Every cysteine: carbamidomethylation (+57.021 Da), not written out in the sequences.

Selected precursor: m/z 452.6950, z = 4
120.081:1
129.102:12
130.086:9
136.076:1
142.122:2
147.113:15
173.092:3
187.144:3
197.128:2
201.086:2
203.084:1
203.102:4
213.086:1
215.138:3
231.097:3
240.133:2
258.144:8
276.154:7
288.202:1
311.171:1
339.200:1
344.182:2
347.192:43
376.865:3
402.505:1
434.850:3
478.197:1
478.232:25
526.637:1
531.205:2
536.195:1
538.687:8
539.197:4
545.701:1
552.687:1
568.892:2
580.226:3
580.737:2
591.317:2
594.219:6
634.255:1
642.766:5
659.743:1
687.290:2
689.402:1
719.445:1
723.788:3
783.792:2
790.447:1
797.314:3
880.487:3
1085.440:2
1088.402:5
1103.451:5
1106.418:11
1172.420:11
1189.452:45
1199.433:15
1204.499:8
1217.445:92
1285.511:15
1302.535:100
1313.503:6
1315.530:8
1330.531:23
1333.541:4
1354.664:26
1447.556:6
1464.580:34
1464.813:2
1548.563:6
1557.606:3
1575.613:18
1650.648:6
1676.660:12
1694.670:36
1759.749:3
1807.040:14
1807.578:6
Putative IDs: unknown

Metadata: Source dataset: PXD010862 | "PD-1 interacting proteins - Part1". This one is from Mus musculus. Experimental condition: material: CD4+ effector T cells; extract: Strep-Tactin affinity purification of PD-1 complexes. enzyme=trypsin. What were the spectra measured on? Orbitrap Fusion Lumos. The software merged each recognised isotope cluster into one peak at charge 1.